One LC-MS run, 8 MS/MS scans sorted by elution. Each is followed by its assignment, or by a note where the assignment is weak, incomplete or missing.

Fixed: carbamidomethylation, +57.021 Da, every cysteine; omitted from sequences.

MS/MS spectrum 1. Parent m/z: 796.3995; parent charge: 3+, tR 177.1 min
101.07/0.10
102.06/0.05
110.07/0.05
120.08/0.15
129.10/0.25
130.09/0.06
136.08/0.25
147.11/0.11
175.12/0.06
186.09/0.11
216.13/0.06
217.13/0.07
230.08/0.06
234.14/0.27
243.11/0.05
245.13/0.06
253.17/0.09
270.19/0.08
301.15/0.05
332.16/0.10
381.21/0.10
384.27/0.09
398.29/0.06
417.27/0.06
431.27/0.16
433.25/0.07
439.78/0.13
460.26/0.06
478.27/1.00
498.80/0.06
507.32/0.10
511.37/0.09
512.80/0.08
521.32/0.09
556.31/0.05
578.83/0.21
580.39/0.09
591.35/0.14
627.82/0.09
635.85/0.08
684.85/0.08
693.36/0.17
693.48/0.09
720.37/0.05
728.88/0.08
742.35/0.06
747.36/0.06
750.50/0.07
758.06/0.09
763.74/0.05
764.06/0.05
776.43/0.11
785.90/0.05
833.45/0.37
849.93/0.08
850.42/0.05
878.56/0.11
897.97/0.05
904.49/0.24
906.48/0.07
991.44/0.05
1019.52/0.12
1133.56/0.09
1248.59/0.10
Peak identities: {"147.11": "y1 +K", "234.14": "y2 +S", "381.21": "y3 +F", "478.27": "y4 +P", "591.35": "y5 +L", "776.43": "y7 +GQ", "833.45": "y8 +G", "904.49": "y9 +A", "1019.52": "y10 +D", "1133.56": "y11 +N", "1248.59": "y12 +D", "270.19": "b2 +LR", "398.29": "b3 +K", "511.37": "b4 +L", "627.82": "b10(2+)", "742.35": "b12(2+) +ND", "129.10": "y1-18", "130.09": "y1-17", "216.13": "y2-18", "460.26": "y4-18", "253.17": "b2-17", "580.39": "b5-98", "693.48": "b6-98", "750.50": "b7-98", "878.56": "b8-98", "439.78": "b8-98(2+)", "521.32": "b9-98(2+)", "578.83": "b10-98(2+)", "635.85": "b11-98(2+)", "693.36": "b12-98(2+)", "728.88": "b13-98(2+)", "785.90": "b15-98(2+)", "849.93": "b16-98(2+)", "906.48": "b17-98(2+)", "763.74": "p-98(3+)", "186.09": "int(GQ)", "217.13": "int(PF-28)", "230.08": "int(DN)", "245.13": "int(PF)", "332.16": "int(PFS)", "101.07": "immonium Q", "120.08": "immonium F", "136.08": "immonium Y"}
Match: LRKLS[Phospho]LGQYDNDAGGQLPFSK
Confidence: firm, 99%
Competing matches: none in contention
Modified residues: phosphorylation on S5
Share of listed intensity explained: 80%
Order taken from the database: L1-R2, S5-Y9, G15-Q16

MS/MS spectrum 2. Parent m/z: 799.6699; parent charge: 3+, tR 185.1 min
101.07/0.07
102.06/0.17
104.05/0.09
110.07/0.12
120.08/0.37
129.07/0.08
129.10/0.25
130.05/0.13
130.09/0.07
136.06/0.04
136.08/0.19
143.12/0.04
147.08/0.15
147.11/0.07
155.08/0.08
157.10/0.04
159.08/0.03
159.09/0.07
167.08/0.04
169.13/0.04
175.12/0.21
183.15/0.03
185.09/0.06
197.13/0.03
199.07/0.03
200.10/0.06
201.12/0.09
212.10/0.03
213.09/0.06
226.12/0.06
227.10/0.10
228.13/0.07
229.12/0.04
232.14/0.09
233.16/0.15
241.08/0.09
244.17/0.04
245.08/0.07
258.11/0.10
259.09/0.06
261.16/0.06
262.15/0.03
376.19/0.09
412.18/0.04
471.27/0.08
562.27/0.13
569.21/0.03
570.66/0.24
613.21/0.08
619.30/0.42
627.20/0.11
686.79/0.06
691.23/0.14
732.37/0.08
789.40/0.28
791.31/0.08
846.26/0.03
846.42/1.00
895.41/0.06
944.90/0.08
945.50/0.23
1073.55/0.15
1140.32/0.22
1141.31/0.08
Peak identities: {"175.12": "y1 +R", "262.15": "y2 +S", "376.19": "y3 +N", "562.27": "y4 +W", "619.30": "y5 +G", "732.37": "y6 +L", "789.40": "y7 +G", "846.42": "y8 +G", "945.50": "y9 +V", "1073.55": "y11 +GA", "1140.32": "b9", "570.66": "b9(2+)", "627.20": "b10(2+) +L", "691.23": "b12(2+) +AG", "101.07": "int(AG-28)", "129.07": "int(AG)", "129.10": "int(VG-28)", "157.10": "int(VG)", "200.10": "int(AGA)", "201.12": "int(DL-28)", "228.13": "int(GAV)", "229.12": "int(DL)", "245.08": "int(ED)", "102.06": "immonium E", "104.05": "immonium M", "110.07": "immonium H", "159.09": "immonium W"}
Match: MESHS[Phospho]EDEDLAGAVGGLGWNSR
Confidence: tentative, 55%
Competing matches: MES[Phospho]HSEDEDLAGAVGGLGWNSR (tentative, 45%)
These differ only in where the modification sits.

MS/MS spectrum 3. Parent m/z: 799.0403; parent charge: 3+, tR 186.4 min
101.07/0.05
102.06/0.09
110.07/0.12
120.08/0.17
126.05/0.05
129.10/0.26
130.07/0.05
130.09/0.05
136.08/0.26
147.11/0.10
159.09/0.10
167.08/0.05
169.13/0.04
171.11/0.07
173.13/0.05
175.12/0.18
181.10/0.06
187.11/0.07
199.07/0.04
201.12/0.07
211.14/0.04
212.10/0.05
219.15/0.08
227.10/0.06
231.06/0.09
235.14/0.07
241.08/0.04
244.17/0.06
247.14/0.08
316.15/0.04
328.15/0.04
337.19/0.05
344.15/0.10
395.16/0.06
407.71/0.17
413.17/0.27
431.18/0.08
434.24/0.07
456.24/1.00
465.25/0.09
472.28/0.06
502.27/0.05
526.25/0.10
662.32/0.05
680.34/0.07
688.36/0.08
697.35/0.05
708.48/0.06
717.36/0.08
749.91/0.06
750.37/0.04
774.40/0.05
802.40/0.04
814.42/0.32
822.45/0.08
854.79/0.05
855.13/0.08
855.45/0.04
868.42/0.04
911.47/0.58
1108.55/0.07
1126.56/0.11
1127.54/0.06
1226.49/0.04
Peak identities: {"175.12": "y1 +R", "502.27": "y4 +NNV", "717.36": "y6 +SQ", "814.42": "y7 +P", "407.71": "y7(2+)", "911.47": "y8 +P", "456.24": "y8(2+)", "1126.56": "y11 +GGT", "231.06": "b2 +DD", "344.15": "b3 +L", "431.18": "b4 +S", "1108.55": "y11-18", "688.36": "y14-18(2+)", "413.17": "b4-18", "526.25": "b5-18", "316.15": "a3", "171.11": "int(GL)", "173.13": "int(LS-28)", "201.12": "int(LS)", "101.07": "immonium Q", "136.08": "immonium Y"}
Match: DDLSLYGAS[Phospho]PGLGGTPPSQNNVR
Confidence: fair, 75%
Competing matches: DDLSLYGASPGLGGT[Phospho]PPSQNNVR (speculative, 10%); other (speculative, 15%)
These differ only in where the modification sits.

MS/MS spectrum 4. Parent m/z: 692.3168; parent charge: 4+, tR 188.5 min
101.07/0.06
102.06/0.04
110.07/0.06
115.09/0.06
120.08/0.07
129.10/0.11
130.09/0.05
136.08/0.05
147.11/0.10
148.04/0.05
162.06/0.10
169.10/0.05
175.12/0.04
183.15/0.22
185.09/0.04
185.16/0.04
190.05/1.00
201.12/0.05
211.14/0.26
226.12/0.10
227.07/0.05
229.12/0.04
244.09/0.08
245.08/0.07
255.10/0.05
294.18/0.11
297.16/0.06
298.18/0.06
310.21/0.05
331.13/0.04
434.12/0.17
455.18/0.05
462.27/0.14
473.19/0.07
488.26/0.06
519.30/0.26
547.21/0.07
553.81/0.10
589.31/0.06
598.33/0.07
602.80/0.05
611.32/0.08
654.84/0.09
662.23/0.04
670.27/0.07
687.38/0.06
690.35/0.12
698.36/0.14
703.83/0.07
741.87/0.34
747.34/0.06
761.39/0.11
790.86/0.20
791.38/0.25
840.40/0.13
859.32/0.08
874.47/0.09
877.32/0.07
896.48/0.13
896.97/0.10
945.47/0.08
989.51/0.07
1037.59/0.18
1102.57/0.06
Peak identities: {"147.11": "y1 +K", "294.18": "y2 +F", "462.27": "y4 +PA", "687.38": "y6 +PQ", "1037.59": "y9 +PPR", "519.30": "y9(2+)", "602.80": "y10(2+) +S[Phospho]", "703.83": "y12(2+) +SD", "747.34": "y13(2+) +S", "790.86": "y14(2+) +S", "840.40": "y15(2+) +V", "945.47": "y17(2+) +PL", "190.05": "b1 +[Acetyl]-M[Oxidation]", "434.12": "b3 +ED", "547.21": "b4 +L", "662.23": "b5 +D", "877.32": "b7 +QS", "129.10": "y1-18", "130.09": "y1-17", "553.81": "y10-98(2+)", "611.32": "y11-98(2+)", "654.84": "y12-98(2+)", "698.36": "y13-98(2+)", "741.87": "y14-98(2+)", "896.48": "y17-98(2+)", "255.10": "b2-64", "859.32": "b7-18", "162.06": "a1", "169.10": "int(PA)", "183.15": "int(PL-28)", "185.09": "int(SP)", "201.12": "int(DL-28)", "211.14": "int(PL)", "226.12": "int(PQ)", "227.07": "int(ED-18)", "229.12": "int(DL)", "244.09": "int(DQ)", "245.08": "int(ED)", "297.16": "int(QPA)", "298.18": "int(SPL)", "310.21": "int(PLV)", "331.13": "int(DQS)", "473.19": "int(EDLD)", "101.07": "immonium Q", "102.06": "immonium E", "120.08": "immonium F"}
Match: [Acetyl]-M[Oxidation]EDLDQSPLVSSSDS[Phospho]PPRPQPAFK
Confidence: firm, 99%
Competing matches: none in contention
Modified residues: acetylation on the N-terminus, oxidation on M1 and phosphorylation on S15
Share of listed intensity explained: 79%
Order taken from the database: E2-D3, Q6-S7, P8-L9, S13-D14, P16-R18, P19-Q20, P21-A22

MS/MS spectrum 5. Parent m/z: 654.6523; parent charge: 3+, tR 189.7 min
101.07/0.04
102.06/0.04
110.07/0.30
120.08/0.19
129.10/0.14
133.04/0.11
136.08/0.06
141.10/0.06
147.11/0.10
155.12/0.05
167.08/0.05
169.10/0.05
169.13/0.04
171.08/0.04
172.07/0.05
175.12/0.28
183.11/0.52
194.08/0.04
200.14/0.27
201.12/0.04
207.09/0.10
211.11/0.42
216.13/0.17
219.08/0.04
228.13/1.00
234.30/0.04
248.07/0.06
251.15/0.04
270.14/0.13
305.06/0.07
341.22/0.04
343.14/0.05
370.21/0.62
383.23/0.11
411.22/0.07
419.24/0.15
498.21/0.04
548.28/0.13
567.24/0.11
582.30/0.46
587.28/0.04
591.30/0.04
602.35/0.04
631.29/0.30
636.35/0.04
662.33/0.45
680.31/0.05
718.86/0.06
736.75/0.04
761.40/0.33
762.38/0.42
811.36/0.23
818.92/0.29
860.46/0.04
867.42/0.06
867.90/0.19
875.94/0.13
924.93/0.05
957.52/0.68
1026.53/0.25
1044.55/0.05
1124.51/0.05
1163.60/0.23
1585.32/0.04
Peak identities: {"175.12": "y1 +R", "419.24": "y3 +LM", "548.28": "y4 +E", "662.33": "y5 +N", "761.40": "y6 +V", "860.46": "y7 +V", "957.52": "y8 +P", "1124.51": "y9 +S[Phospho]", "631.29": "y10(2+) +H", "811.36": "y13(2+) +SCI", "867.90": "y14(2+) +L", "924.93": "y15(2+) +N", "228.13": "b2 +LN", "341.22": "b3 +L", "1026.53": "y9-98", "1163.60": "y10-98", "582.30": "y10-98(2+)", "718.86": "y12-98(2+)", "762.38": "y13-98(2+)", "818.92": "y14-98(2+)", "875.94": "y15-98(2+)", "211.11": "b2-17", "411.22": "b4-17", "200.14": "a2", "183.11": "int(LS-18)", "201.12": "int(LS)", "248.07": "int(SC)", "251.15": "int(IH)", "305.06": "int(HS[Phospho])", "498.21": "int(SCIH)", "102.06": "immonium E", "110.07": "immonium H", "133.04": "immonium C(cam)"}
Match: LNLSCIHS[Phospho]PVVNELMR
Confidence: firm, 99%
Competing matches: none in contention
Modified residues: phosphorylation on S8
Share of listed intensity explained: 74%
Order taken from the database: S4-I6, L14-M15

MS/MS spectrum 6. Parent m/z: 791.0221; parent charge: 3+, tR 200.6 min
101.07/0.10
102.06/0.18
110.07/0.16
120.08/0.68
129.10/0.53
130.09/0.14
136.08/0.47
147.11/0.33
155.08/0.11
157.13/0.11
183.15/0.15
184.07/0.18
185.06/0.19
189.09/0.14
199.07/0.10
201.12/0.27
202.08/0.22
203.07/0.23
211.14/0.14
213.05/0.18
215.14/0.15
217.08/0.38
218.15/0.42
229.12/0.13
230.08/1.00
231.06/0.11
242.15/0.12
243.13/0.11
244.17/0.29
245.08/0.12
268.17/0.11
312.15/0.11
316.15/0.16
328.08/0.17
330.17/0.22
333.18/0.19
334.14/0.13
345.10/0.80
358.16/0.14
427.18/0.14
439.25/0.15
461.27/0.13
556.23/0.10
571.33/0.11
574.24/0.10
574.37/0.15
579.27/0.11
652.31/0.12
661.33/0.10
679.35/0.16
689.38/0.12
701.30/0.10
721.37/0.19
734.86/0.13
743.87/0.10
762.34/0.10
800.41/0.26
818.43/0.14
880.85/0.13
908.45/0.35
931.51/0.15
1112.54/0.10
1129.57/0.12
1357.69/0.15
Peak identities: {"147.11": "y1 +K", "218.15": "y2 +A", "333.18": "y3 +D", "461.27": "y4 +K", "689.38": "y6 +DL", "818.43": "y7 +E", "931.51": "y8 +L", "230.08": "b2 +ND", "345.10": "b3 +D", "129.10": "y1-18", "130.09": "y1-17", "201.12": "y2-17", "316.15": "y3-17", "800.41": "y7-18", "1129.57": "y10-98", "1357.69": "y12-98", "679.35": "y12-98(2+)", "743.87": "y13-98(2+)", "908.45": "y16-98(2+)", "213.05": "b2-17", "328.08": "b3-17", "202.08": "a2", "189.09": "int(SE-28)", "199.07": "int(SE-18)", "203.07": "int(DD-28)", "215.14": "int(EL-28)", "217.08": "int(SE)", "229.12": "int(DI)", "231.06": "int(DD)", "243.13": "int(EL)", "245.08": "int(ED)", "312.15": "int(ISE-18)", "330.17": "int(ISE)", "358.16": "int(LED)", "102.06": "immonium E"}
Match: NDDISELEDLS[Phospho]ELEDLKDAK
Confidence: firm, 99%
Competing matches: none in contention
Modified residues: phosphorylation on S11
Share of listed intensity explained: 63%
Order taken from the database: N1-D2, I4-E12, D15-L16

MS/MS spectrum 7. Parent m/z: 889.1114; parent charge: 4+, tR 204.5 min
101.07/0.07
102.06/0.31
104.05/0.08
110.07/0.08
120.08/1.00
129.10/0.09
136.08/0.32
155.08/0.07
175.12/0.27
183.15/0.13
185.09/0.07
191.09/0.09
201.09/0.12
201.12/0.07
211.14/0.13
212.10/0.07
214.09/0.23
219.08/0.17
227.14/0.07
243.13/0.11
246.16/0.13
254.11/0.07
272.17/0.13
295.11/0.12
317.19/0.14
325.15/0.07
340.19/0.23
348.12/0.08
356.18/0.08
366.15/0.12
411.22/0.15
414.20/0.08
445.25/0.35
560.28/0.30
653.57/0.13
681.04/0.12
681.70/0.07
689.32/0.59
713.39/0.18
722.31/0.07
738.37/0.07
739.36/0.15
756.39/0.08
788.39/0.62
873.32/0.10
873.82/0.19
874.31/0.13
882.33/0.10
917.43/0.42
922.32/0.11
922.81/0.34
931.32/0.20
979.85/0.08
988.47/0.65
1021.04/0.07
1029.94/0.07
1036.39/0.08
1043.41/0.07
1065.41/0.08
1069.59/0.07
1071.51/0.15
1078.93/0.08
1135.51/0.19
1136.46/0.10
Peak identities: {"175.12": "y1 +R", "246.16": "y2 +A", "317.19": "y3 +A", "445.25": "y4 +Q", "560.28": "y5 +D", "689.32": "y6 +E", "788.39": "y7 +V", "917.43": "y8 +E", "988.47": "y9 +A", "1135.51": "y10 +M[Oxidation]", "756.39": "b6", "931.32": "b15(2+)", "979.85": "b16(2+) +P", "653.57": "b16(3+)", "1036.39": "b17(2+) +L", "1071.51": "y10-64", "738.37": "b6-18", "739.36": "b6-17", "882.33": "b15-98(2+)", "922.32": "b15-18(2+)", "922.81": "b15-17(2+)", "101.07": "a1", "183.15": "int(PL-28)", "191.09": "int(M[Oxidation]A-28)", "201.09": "int(EA)", "211.14": "int(PL)", "219.08": "int(M[Oxidation]A)", "243.13": "int(LE)", "295.11": "int(FM[Oxidation])", "340.19": "int(PLE)", "348.12": "int(M[Oxidation]AE)", "366.15": "int(AFM[Oxidation])", "411.22": "int(PLEA)", "102.06": "immonium E", "104.05": "immonium M", "110.07": "immonium H", "120.08": "immonium F"}
Match: QQFHSKPVDS[Phospho]DS[Phospho]DDDPLEAFM[Oxidation]AEVEDQAAR
Confidence: good, 85%
Competing matches: QQFHS[Phospho]KPVDS[Phospho]DSDDDPLEAFM[Oxidation]AEVEDQAAR (speculative, 5%); QQFHS[Phospho]KPVDSDS[Phospho]DDDPLEAFM[Oxidation]AEVEDQAAR (speculative, 5%)
These differ only in where the modification sits.
Modified residues: phosphorylation on S10, phosphorylation on S12 and oxidation on M21
Share of listed intensity explained: 74%
Order taken from the database: Q1-K6, P7-D15, E18-F20

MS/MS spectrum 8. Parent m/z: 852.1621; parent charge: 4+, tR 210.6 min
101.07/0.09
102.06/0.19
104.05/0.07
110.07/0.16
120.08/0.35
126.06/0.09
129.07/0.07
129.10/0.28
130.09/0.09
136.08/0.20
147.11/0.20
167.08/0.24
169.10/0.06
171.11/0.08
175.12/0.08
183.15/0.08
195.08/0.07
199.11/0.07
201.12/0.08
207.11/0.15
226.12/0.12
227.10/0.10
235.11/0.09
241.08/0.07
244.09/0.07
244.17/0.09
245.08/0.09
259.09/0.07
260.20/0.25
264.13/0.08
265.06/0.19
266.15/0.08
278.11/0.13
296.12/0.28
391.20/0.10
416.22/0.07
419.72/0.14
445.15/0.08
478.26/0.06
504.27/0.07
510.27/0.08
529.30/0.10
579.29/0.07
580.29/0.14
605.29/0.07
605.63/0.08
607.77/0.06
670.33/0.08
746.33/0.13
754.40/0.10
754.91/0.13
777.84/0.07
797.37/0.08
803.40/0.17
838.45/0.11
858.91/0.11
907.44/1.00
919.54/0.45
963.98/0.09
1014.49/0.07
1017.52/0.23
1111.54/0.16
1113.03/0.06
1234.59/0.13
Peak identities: {"147.11": "y1 +K", "260.20": "y2 +L", "504.27": "y4 +ED", "1234.59": "y10", "858.91": "y14(2+)", "907.44": "y15(2+) +P", "963.98": "y16(2+) +L", "1017.52": "b9", "129.10": "y1-18", "130.09": "y1-17", "919.54": "b9-98", "510.27": "int(PPPFA)", "580.29": "int(PPTFH)", "102.06": "immonium E", "110.07": "immonium H", "120.08": "immonium F"}
Match: KVIS[Phospho]PPPFAPS[Phospho]PTLPPTFHPEEFLDEDLK
Confidence: good, 85%
Competing matches: other (speculative, 15%)
Modified residues: phosphorylation on S4 and phosphorylation on S11
Share of listed intensity explained: 44%
Order taken from the database: K1-A9, P10-T13, P16-H19, P20-D25, E26-D27

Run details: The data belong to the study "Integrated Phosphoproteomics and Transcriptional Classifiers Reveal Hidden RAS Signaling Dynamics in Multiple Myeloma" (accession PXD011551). The sample was prepared from Homo sapiens. Protease: trypsin. The peptide ions were fragmented by HCD; the mass spectrometer was Q Exactive Plus.